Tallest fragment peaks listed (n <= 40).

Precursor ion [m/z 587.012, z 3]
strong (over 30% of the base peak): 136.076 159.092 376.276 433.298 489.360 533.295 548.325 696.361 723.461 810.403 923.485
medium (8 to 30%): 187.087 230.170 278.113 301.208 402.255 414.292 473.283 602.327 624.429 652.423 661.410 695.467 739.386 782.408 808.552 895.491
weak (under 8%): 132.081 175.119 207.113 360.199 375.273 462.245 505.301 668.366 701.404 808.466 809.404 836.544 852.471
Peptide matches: {"[TMT6plex]-ATMYNLLAYIK[TMT6plex]": "99%"}
Formula: C77[13C]8H137N15[15N]2O20S | Calculated mass: 1758.0156 Da | Intensity explained: 61% | Bonds covered: 10 of 10 | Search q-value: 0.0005 | From protein: Interferon-induced protein with tetratricopeptide repeats 3 (IFIT3, O14879) | Protein positions: 51-61 | Observed mass: 1758.014 Da | Order not shown by the fragments: none
Ions assigned:
- 376.276: y1+
- 489.360: y2+
- 652.423: y3+
- 723.461: y4+
- 836.544: y5+
- 301.208: b1+
- 402.255: b2+
- 533.295: b3+
- 696.361: b4+
- 810.403: b5+
- 923.485: b6+
- 505.301: a3+
- 668.366: a4+
- 782.408: a5+
- 895.491: a6+
- 278.113: int YN
- 136.076: Imm-Y
- 230.170: tag ion
Probably co-isolated: [TMT6plex]-ALPLALVLHELGAGR, 3+, precursor 587.03. Ions: y1+ 175.119, y4+ 360.199, b2+ 414.292, y5+ 473.283, y6+ 602.327, b4+ 624.429, b5+ 695.467, y7+ 739.386, b6+ 808.552, y8+ 852.471

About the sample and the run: This one is from Homo sapiens. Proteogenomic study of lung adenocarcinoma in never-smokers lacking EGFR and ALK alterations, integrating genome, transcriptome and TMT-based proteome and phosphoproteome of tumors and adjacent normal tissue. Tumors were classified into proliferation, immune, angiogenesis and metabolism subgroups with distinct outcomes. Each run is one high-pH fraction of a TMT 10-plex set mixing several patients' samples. Recorded for this sample: material: lung tissue; clinical group: never-smoker lung adenocarcinoma without EGFR or ALK alteration; extract: tryptic peptides, high-pH reversed-phase fraction, global proteome; fraction: 8. The sample was digested using trypsin. Spectra from Q Exactive, fragmentation method HCD.